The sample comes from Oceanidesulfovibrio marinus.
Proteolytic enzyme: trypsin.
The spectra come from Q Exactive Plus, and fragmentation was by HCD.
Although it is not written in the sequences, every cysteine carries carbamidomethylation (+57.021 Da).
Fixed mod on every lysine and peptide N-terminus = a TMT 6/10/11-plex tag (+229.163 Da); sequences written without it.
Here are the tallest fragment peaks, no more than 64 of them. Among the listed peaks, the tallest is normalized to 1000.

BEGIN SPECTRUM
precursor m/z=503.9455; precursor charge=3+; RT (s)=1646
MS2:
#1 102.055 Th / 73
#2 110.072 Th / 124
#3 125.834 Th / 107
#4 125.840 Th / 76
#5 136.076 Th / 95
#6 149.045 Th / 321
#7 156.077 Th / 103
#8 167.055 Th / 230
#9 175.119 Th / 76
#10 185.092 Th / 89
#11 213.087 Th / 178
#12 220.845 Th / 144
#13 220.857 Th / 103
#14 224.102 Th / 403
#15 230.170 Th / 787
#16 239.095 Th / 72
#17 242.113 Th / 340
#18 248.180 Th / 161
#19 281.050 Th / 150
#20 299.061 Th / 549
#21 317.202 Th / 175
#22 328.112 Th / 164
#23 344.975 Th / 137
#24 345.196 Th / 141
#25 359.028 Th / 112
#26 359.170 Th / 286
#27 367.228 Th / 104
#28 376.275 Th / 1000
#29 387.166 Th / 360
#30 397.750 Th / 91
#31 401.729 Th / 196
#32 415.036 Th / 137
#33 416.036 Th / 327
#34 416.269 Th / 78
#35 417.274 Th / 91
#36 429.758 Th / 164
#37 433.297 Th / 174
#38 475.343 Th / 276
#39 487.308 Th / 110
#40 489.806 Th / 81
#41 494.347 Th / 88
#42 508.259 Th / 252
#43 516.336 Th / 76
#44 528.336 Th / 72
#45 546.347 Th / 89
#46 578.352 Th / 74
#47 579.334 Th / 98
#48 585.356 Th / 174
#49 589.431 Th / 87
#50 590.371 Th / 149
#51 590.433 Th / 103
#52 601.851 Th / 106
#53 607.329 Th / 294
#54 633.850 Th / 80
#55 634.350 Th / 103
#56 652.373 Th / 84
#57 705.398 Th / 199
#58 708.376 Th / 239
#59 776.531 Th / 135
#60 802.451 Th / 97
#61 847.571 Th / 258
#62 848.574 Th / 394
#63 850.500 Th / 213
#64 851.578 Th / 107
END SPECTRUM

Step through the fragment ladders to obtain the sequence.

Given a precursor m/z of 503.9455 and a charge of 3+, the neutral mass equals 1508.815 Da.

y series, reading in from the C-terminus, initial value water plus a proton (19.018):
y1 376.275: +357.257 = K(+229.16)
y2 475.343: +99.068 = V
y3 590.371: +115.028 = D
y4 705.398: +115.027 = D
y5 802.451: +97.053 = P
Beyond the last y ion, up to the whole peptide (MH+): 707.37 = residues not identified by this step

b ladder as read from the N-terminus, with a proton (1.007) as the base:
b1 345.196: +344.189 = D with the terminal +229.16
b2 508.259: +163.063 = Y
b3 607.329: +99.070 = V
b4 708.376: +101.047 = T

Result: DYVTPDDVK, 1508.813 Da (calculated).

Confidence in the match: 99%
Fragment assignments: 376.275 [y1] | 475.343 [y2] | 590.371 [y3] | 705.398 [y4] | 802.451 [y5] | 401.729 [y5²⁺] | 345.196 [b1] | 508.259 [b2] | 607.329 [b3] | 708.376 [b4] | 317.202 [a1] | 579.334 [a3] | 328.112 [int(PDD)] | 136.076 [immonium Y] | 230.170 [tag ion]